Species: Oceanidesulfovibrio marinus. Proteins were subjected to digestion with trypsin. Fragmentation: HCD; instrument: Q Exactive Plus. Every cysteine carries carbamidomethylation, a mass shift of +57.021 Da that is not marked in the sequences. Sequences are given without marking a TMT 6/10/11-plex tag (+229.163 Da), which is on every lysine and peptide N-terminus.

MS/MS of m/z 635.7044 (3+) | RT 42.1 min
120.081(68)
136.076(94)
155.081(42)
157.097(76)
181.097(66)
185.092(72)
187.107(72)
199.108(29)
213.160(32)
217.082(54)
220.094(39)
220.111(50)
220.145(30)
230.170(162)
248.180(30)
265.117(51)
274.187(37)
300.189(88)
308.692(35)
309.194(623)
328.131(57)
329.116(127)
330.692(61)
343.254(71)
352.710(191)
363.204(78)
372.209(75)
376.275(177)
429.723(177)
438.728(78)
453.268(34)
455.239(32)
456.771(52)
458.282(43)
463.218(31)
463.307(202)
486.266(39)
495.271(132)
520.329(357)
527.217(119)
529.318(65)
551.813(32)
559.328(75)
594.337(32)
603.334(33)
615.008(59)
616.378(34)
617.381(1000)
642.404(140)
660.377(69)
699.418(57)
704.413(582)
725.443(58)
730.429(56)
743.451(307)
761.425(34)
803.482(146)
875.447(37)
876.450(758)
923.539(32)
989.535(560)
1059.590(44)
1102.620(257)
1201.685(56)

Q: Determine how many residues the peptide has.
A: 14 residues in total.

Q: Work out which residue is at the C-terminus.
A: Lysine (K).

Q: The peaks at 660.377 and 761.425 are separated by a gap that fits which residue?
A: Taking the difference yields 101.048, in agreement with threonine (T), residue mass 101.048.

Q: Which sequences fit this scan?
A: {"ISETTDLLVSPGSK": 0.99}

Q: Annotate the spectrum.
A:
  155.081 int PG
  157.097 int SP-CO
  185.092 int SP
  187.107 int VS
  213.160 int LV
  217.082 int SE
  230.170 intact tag
  300.189 y4-H2O²⁺
  309.194 y4²⁺
  343.254 b1
  352.710 y5²⁺
  376.275 y1
  463.307 y2
  520.329 y3
  559.328 b3
  617.381 y4
  660.377 b4
  704.413 y5
  761.425 b5
  803.482 y6
  876.450 b6
  989.535 b7
  1102.620 b8
  1201.685 b9

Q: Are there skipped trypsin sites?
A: None present.

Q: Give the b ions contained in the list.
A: b1, b3, b4, b5, b6, b7, b8 and b9.

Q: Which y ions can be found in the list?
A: y1, y2, y3, y4, y5 and y6.